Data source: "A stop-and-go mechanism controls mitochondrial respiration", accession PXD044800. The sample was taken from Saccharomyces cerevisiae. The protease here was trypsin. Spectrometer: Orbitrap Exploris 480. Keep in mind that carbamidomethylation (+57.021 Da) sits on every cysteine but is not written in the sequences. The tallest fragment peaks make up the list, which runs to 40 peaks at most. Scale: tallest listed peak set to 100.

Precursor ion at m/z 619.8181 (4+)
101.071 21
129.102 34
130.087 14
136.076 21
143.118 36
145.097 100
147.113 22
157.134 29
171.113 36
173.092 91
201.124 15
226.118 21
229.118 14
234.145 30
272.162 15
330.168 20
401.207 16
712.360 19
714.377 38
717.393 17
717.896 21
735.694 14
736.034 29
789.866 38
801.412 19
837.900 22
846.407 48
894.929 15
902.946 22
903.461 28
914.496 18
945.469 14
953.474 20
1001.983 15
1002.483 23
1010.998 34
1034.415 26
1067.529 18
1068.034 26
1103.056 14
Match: TAVALDTILNQKRW(ox)NNGSDESK
Confidence: long shot, 35%
Not ruled out: n/a
Peak assignments: 101.071 (imm Q); 129.102 (y_1-H2O); 130.087 (y_1-NH3); 143.118 (int(AV-CO)); 145.097 (a_2); 147.113 (y_1); 171.113 (int(AV)); 173.092 (b_2); 201.124 (int(LD-CO)); 229.118 (int(LD)); 234.145 (y_2); 272.162 (b_3); 330.168 (int(LDT)); 735.694 (y_19^3); 736.034 (y_19^3 isotope); 789.866 (y_13^2); 837.900 (y_14-NH3^2); 846.407 (y_14^2); 902.946 (y_15^2); 953.474 (y_16^2); 1001.983 (y_17-H2O^2); 1002.483 (y_17-NH3^2); 1010.998 (y_17^2); 1034.415 (y_9-H2O); 1067.529 (y_18^2); 1068.034 (y_18^2 isotope); 1103.056 (y_19^2)